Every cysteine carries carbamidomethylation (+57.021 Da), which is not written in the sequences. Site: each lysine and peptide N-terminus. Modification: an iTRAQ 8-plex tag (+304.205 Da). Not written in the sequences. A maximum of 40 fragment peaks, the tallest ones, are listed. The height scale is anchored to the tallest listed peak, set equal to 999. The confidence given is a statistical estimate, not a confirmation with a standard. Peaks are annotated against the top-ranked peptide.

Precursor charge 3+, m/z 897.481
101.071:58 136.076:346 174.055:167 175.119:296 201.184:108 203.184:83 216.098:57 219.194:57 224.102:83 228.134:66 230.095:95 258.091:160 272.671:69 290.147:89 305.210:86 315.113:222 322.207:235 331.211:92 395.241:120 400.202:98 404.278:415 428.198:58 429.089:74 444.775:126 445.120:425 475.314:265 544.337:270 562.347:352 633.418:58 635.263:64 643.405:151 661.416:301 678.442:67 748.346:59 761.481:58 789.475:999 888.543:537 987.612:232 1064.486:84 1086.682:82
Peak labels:
* 175.119 = y1
* 290.147 = y2
* 635.263 = y5
* 748.346 = y6
* 1064.486 = y9
* 404.278 = b1
* 475.314 = b2
* 562.347 = b3
* 661.416 = b4
* 789.475 = b5
* 888.543 = b6
* 987.612 = b7
* 1086.682 = b8
* 544.337 = b3-H2O
* 643.405 = b4-H2O
* 633.418 = a4
* 761.481 = a5
* 216.098 = int(TN)
* 228.134 = int(VQ)
* 230.095 = int(PC-CO)
* 258.091 = int(PC)
* 315.113 = int(PCG)
* 428.198 = int(IPCG)
* 101.071 = Q immonium
* 305.210 = whole tag
Best match: VASVQVVVIPCGITNTLSEEDR
Probability: 0.99
Not ruled out: none
PTMs: only the fixed ones; Formula: C108[13C]7H196N31[15N]O39S; Calculated mass: 2689.4263 Da; Cleavages seen: 13 of 21; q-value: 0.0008; Stretches of unproven order: I9-I13, T14-T16, S18-E20

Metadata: The material is from Rattus rattus. The sample: material: INS-1E insulinoma cells; strain: INS-1E. Enzymatic digestion was performed using trypsin. Peptides were fragmented with HCD and the spectra were recorded on LTQ Orbitrap Velos.